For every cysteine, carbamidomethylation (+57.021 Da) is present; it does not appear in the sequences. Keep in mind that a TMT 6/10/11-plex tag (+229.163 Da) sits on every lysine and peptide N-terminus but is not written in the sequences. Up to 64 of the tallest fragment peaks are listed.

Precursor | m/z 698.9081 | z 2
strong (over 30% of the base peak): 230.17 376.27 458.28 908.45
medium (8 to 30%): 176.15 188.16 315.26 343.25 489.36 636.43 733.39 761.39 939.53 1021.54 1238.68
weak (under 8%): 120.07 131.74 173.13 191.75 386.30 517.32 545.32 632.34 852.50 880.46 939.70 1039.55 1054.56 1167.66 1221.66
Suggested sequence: LDSSEFLK
Confidence: 99%
Other possibilities: nothing close
PTMs: only the fixed ones; Error: +0.1 ppm; Share of listed intensity explained: 84%; Protein match: Follistatin-related protein 1 (FSTL1, Q12841); Residues: 163-170; Observed mass: 1395.802 Da; Residues the ladder does not order: none
Fragment annotation: 230.17 (cleaved tag) | 315.26 (a1+) | 343.25 (b1+) | 376.27 (y1+) | 458.28 (b2+) | 489.36 (y2+) | 517.32 (a3+) | 545.32 (b3+) | 632.34 (b4+) | 636.43 (y3+) | 733.39 (a5+) | 761.39 (b5+) | 852.50 (y5+) | 880.46 (a6+) | 908.45 (b6+) | 939.53 (y6+) | 1021.54 (b7+) | 1054.56 (y7+)

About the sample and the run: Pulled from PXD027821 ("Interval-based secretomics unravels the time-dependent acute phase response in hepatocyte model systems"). Species of origin: Homo sapiens. The study measures time-resolved protein secretion of the hepatocyte cell lines HepG2 and HepaRG after acute-phase stimulation with IL1b or IL6, using short serum-free collection windows over several days. It also tests ADAM and matrix metalloprotease inhibitors, such as TAPI-0, for their effect on cell surface shedding. Samples were multiplexed with TMT labels. Experimental condition: material: secretome (cell culture supernatant). Digestion: trypsin. The instrument used was Q Exactive.